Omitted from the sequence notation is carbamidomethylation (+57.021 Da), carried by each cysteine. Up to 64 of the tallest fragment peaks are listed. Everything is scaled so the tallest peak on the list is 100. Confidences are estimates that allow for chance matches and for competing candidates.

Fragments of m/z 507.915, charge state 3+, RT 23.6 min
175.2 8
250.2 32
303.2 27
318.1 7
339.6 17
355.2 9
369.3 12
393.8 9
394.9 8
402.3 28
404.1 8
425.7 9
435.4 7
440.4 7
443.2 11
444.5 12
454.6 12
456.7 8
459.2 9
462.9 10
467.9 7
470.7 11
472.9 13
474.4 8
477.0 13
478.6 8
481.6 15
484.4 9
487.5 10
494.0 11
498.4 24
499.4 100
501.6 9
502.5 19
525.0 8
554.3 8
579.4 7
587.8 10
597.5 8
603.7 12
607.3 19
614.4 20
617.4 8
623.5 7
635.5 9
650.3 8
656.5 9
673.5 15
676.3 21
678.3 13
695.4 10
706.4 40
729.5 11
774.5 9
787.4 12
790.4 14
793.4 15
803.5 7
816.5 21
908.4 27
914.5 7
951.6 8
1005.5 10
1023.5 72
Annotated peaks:
175.2 → y(1)
303.2 → y(3)
402.3 → y(4)
499.4 → y(5)
250.2 → y(5)++
614.4 → y(6)
729.5 → y(7)
816.5 → y(8)
607.3 → b(5)
706.4 → b(6)
793.4 → b(7)
908.4 → b(8)
1023.5 → b(9)
635.5 → y(12)-H2O++
579.4 → a(5)
Potential peptides:
1) AYRESVSDDPVAGR (confident, 99%)
Modified residues: none; Matched intensity: 46%; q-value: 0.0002; Neutral mass: 1520.723 Da

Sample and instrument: Recorded for this sample: run type: fraction series; organism: Candidatus Nanohaloarchaeum antarcticus with Halorubrum lacusprofundi (enrichment co-culture); material: cells (whole cell protein extract); extract: SDS-PAGE gel slice, in-gel trypsin digest; fraction: gel slice 95-175 kDa. Cleavage enzyme: trypsin. Tandem mass spectra were obtained on Orbitrap Fusion Lumos. The fragment scans are low resolution (about ±0.5 m/z).